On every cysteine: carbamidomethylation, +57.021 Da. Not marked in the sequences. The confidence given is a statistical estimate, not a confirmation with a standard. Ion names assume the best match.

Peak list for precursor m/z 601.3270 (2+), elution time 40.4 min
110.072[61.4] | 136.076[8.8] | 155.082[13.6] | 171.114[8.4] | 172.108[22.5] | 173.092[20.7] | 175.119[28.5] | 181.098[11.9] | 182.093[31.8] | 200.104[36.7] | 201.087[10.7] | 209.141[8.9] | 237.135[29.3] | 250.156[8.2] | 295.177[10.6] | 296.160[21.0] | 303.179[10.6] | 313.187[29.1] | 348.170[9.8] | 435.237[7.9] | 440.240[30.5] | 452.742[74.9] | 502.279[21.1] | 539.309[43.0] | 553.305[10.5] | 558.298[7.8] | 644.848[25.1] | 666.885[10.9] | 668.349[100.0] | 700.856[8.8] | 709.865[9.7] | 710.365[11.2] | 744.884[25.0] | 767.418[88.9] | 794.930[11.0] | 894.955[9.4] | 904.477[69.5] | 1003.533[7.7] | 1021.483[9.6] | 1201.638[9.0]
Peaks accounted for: 175.119 y1, 303.179 y2, 440.240 y3, 539.309 y4, 668.349 y5, 767.418 y6, 904.477 y7, 452.742 y7++, 1003.533 y8, 502.279 y8++, 435.237 b4, 181.098 b2-H2O, 171.114 a2, 209.141 internal-VH-CO, 237.135 internal-VH, 110.072 imm. H
First choice: PTVHVEVHQR
Reliability: very high, 99%
PTMs: none
Molecular formula: C52H84N18O15
Precursor error: +2.6 ppm
Intensity explained: 62%
Bond coverage: 8 of 9
Protein match: Pachytene checkpoint protein 2 homolog (TRIP13, Q15645)
Position in protein: 19-28
Protein's organism: Homo sapiens

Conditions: The sample originates from Homo sapiens. These are HCD spectra.